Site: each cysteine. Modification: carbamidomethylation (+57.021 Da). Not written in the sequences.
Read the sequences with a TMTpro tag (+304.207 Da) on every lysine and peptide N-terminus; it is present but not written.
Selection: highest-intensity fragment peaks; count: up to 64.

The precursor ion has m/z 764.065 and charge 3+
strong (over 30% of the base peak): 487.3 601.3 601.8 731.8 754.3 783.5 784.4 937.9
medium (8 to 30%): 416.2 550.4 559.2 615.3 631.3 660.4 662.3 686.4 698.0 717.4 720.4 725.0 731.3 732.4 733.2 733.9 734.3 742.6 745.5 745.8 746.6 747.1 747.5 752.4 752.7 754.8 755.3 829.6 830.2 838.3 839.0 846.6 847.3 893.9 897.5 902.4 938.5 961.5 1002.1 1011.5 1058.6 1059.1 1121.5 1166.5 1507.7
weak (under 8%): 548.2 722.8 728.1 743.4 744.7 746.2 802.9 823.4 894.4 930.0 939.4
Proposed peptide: EILSVDCSANNPAQAQLR
Assignment confidence: near certain, 99%
Modifications: only the fixed ones | Elemental formula: C89[13C]7H161N27[15N]2O33S | Monoisotopic mass: 2289.1708 Da | Backbone bonds with an ion: 13 of 17 | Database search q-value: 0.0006 | Source protein: Clusterin (CLU, A0A5F7ZJ02)
Matched peaks:
m/z 416.2: y3
m/z 487.3: y4
m/z 615.3: y5
m/z 631.3: b9-H2O++
m/z 660.4: b3
m/z 686.4: y6
m/z 722.8: y13++
m/z 745.5: b11-H2O++
m/z 754.3: b11++
m/z 783.5: y7
m/z 784.4: y7 iso1
m/z 802.9: b12++
m/z 829.6: b13-H2O++
m/z 838.3: b13++
m/z 846.6: b5
m/z 897.5: y8
m/z 902.4: b14++
m/z 937.9: b15++
m/z 961.5: b6
m/z 1002.1: b16++
m/z 1011.5: y9
m/z 1058.6: b17++
m/z 1121.5: b7
m/z 1507.7: b11

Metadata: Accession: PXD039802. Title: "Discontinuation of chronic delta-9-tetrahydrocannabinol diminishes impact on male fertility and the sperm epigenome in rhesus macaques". The sample comes from Macaca mulatta. Recorded for this sample: run type: fraction series; material: seminal fluid; mixed conditions: pre-THC, moderate THC, heavy THC and post-discontinuation samples plus pooled reference. Enzyme: trypsin. Instrument for these spectra: Orbitrap Fusion. The fragment scans are low resolution (about ±0.5 m/z).